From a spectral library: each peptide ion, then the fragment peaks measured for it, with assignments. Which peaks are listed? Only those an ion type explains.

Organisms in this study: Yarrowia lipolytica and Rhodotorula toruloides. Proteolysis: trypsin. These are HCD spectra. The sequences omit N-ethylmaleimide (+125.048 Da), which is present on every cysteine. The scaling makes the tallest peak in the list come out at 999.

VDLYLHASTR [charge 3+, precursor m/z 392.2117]
110.071 118 imm(H)
136.075 999 imm(Y)
175.118 58 y1
187.107 90 a2
201.123 270 DL-CO internal
209.102 29 HA internal
215.103 53 b2
229.118 156 DL internal
249.159 293 LY-CO internal
251.149 58 LH internal
277.154 135 LY internal
286.151 361 y5(2+)
342.694 182 y6(2+)
363.198 111 y3
414.213 46 YLH internal
424.226 184 y7(2+)
434.236 424 y4
480.768 156 y8(2+)
529.279 32 y9-H2O(2+)
538.282 236 y9(2+)
554.270 30 y5-NH3
571.295 560 y5
684.381 362 y6
847.444 250 y7
How sure: firm, 99%

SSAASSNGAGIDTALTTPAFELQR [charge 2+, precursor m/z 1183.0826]
175.118 126 y1
228.096 54 b3-H2O
246.107 32 b3
303.178 49 y2
404.176 31 b5
416.260 112 y3
473.202 72 b6-H2O
545.305 84 y4
692.371 98 y5
715.302 69 b9-H2O
716.283 48 b9-NH3
733.319 43 b9
772.328 65 b10-H2O
860.463 999 y7
885.403 79 b11-H2O
903.416 114 b11
961.508 517 y8
1018.439 49 b12
1062.557 576 y9
1119.495 41 b13
1174.079 106 precursor-H2O(2+)
1175.643 411 y10
1190.517 43 b14
1246.678 269 y11
1347.733 309 y12
1386.650 42 b16-H2O
1462.754 705 y13
1505.701 52 b17
1575.839 115 y14
1632.859 407 y15
1703.879 88 y16
1760.920 207 y17
1874.955 57 y18
How sure: firm, 99%

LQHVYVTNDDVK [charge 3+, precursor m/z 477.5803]
110.071 92 imm(H)
129.102 89 y1-H2O
130.086 59 y1-NH3
136.075 259 imm(Y)
147.112 144 y1
209.139 56 HV-CO internal
216.097 48 TN internal
228.170 29 y2-H2O
230.077 59 ND internal
235.144 68 VY-CO internal
237.134 95 HV internal
242.149 40 b2
246.181 376 y2
263.138 29 VY internal
266.124 48 QH internal
321.174 83 b5(2+)
345.104 89 NDD internal
346.167 64 y6(2+)
361.206 102 y3
365.193 44 QHV internal
379.208 281 b3
400.197 51 HVY internal
421.232 40 b7(2+)
446.151 127 TNDD internal
471.578 41 precursor-H2O(3+)
528.256 42 QHVY internal
573.250 70 y5-NH3
586.291 34 y10-H2O(2+)
590.277 450 y5
595.295 43 y10(2+)
613.345 101 a5
624.317 27 b5-NH3
641.339 603 b5
650.319 77 y11-H2O(2+)
673.313 51 y6-H2O
674.301 52 y6-NH3
691.324 999 y6
712.411 34 a6
740.408 204 b6
790.391 241 y7
823.446 31 b7-H2O
935.442 29 y8-H2O
953.454 107 y8
1052.519 41 y9
How sure: firm, 99%